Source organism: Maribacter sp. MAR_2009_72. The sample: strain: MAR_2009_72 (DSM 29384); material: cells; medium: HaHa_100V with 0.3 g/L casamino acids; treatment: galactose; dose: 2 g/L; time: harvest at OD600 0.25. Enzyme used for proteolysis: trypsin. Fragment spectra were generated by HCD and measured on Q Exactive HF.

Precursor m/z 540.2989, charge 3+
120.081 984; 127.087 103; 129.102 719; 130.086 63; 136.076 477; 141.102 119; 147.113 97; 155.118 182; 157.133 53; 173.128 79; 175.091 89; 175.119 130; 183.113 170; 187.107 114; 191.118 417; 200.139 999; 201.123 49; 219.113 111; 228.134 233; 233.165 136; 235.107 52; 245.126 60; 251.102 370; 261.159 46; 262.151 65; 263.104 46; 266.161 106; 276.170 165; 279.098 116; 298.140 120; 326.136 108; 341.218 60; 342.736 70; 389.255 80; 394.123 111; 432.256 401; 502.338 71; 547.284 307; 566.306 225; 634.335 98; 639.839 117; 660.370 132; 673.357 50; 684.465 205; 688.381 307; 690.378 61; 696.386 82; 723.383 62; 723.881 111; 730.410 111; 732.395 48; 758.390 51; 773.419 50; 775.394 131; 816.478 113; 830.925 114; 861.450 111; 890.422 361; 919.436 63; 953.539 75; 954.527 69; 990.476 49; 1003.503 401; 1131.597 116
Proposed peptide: NIIFKIDDIDGISR
Reliability: firm
Chemical formula: C72H119N19O23
Monoisotopic mass: 1617.8726 Da
Explained intensity: 51%
From protein: Lrp/AsnC family transcriptional regulator, regulator for asnA, asnC and gidA (SAMN05192540_2944, A0A1H4RRN3)
Measured neutral mass: 1617.875 Da
Residues whose order the peaks leave open: N1-I2, G11-I12
Ion assignments:
175.119  y1 +R
262.151  y2 +S
432.256  y4 +GI
547.284  y5 +D
660.370  y6 +I
775.394  y7 +D
890.422  y8 +D
1003.503  y9 +I
1131.597  y10 +K
566.306  y10++
639.839  y11++ +F
696.386  y12++ +I
228.134  b2 +NI
341.218  b3 +I
245.126  y2-NH3
200.139  a2
173.128  internal IS-CO
183.113  internal IS-H2O
201.123  internal IS
233.165  internal IF-CO
261.159  internal IF
276.170  internal FK
389.255  internal IFK
502.338  internal IIFK
120.081  immonium F